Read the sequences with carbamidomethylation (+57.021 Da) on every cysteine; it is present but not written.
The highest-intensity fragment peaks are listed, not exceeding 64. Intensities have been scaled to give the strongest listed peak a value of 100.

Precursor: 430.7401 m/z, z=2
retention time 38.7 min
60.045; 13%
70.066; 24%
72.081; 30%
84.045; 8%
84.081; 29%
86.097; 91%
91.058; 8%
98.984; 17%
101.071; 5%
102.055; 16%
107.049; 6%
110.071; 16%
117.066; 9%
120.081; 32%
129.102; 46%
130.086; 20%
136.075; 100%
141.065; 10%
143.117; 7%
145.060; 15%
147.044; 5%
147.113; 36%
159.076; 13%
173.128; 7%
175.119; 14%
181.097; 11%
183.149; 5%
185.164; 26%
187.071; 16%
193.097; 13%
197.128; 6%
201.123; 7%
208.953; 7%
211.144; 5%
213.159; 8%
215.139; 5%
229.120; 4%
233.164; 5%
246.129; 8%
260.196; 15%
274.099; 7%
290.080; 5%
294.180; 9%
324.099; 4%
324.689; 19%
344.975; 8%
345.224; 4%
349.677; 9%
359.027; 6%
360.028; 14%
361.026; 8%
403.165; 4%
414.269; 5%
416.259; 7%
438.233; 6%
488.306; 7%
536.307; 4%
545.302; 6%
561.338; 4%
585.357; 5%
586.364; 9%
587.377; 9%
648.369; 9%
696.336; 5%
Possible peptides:
#1 SGEVDILK, probability 99%
Formula: C37H65N9O14; Calculated mass: 859.4651 Da; Precursor mass error: +0.6 ppm; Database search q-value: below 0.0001; Residues whose order the peaks leave open: S1-G2, D5-I6
Fragment assignments: 60.05 is a1 | 72.08 is immonium V | 84.05 is immonium E-H2O | 84.08 is immonium K-NH3 | 86.10 is immonium L/I | 102.06 is immonium E | 117.07 is a2 | 129.10 is y1-H2O | 130.09 is y1-NH3 | 145.06 is b2 | 147.11 is y1 | 260.20 is y2 | 488.31 is y4 | 587.38 is y5

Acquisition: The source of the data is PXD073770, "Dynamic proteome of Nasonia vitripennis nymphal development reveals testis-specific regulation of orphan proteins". The sample comes from Nasonia vitripennis. The digest was prepared with trypsin. Analysis was carried out on Q Exactive HF.